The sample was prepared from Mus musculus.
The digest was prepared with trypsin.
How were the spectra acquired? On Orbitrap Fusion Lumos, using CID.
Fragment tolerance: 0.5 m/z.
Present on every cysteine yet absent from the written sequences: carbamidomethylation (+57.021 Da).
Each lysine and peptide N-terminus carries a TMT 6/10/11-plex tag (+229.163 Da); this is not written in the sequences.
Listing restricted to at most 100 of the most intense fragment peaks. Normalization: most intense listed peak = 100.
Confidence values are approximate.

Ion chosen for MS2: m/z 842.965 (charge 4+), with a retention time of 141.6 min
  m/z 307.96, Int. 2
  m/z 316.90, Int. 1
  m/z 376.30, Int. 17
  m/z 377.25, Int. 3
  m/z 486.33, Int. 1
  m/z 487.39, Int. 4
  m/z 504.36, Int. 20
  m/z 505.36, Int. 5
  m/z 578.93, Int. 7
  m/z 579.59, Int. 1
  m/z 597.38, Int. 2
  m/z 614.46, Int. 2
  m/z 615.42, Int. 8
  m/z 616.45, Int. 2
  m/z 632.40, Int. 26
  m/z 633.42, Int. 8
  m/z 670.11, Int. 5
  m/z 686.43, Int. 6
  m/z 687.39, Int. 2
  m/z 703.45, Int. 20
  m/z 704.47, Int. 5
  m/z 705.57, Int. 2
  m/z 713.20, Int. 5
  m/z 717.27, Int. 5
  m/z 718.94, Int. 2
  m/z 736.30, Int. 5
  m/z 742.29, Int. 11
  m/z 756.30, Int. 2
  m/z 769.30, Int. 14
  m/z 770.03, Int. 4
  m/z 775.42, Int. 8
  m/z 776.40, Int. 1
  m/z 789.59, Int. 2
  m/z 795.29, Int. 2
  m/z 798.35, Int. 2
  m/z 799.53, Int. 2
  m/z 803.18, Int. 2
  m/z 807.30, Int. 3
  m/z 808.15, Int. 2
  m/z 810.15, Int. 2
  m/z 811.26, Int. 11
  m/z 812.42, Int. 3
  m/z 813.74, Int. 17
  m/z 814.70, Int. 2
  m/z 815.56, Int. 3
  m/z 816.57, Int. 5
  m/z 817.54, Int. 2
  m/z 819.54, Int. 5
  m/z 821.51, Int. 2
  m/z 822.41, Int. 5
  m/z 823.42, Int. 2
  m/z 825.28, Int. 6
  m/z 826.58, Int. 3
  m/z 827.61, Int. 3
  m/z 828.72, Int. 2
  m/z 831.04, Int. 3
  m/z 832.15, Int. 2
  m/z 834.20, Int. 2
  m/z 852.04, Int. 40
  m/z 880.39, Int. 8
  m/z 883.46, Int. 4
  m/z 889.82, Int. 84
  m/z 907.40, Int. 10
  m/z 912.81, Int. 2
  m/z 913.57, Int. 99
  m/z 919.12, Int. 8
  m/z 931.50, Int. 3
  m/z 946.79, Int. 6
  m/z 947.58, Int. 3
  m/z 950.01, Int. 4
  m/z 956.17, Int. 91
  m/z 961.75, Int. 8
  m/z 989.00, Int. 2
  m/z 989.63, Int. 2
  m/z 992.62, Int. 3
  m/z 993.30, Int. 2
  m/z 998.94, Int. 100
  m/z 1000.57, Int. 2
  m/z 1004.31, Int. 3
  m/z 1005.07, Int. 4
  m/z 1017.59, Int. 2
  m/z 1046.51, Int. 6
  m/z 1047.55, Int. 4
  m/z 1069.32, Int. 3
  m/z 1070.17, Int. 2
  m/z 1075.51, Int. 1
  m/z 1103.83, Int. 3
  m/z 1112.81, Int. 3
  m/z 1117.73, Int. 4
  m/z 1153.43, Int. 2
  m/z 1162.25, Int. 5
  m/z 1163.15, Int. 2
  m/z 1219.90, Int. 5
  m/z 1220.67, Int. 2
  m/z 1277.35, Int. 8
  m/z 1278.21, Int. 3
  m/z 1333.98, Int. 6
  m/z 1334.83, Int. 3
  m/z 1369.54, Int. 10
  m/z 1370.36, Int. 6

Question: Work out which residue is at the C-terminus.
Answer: K = lysine.

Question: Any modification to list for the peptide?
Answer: No, there is none to report.

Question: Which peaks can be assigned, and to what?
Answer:
376.30: y1 +K
504.36: y2 +Q
632.40: y3 +Q
703.45: y4 +A
816.57: y5 +L
931.50: y6 +D
1046.51: y7 +D
1069.32: b12^2
1112.81: b13^2 +S
742.29: b13^3
1162.25: b14^2 +V
1219.90: b15^2 +D
813.74: b15^3
1277.35: b16^2 +D
852.04: b16^3
889.82: b17^3 +L
1369.54: b18^2 +A
956.17: b19^3 +Q
998.94: b20^3 +Q
615.42: y3-17
686.43: y4-17
799.53: y5-17
769.30: b14-18^3
907.40: b18-18^3
913.57: b18^3 or y6-18
377.25: y1 isotope
505.36: y2 isotope
616.45: y3-17 isotope
633.42: y3 isotope
687.39: y4-17 isotope
704.47: y4 isotope
817.54: y5 isotope
1047.55: y7 isotope

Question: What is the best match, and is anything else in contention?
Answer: KKPDYLPYAEDESVDDLAQQK
Chance of being right: 99%
Other candidates: n/a

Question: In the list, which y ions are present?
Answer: y1, y2, y3, y4, y5, y6 and y7.

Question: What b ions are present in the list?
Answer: b12, b13, b14, b15, b16, b17, b18, b19 and b20.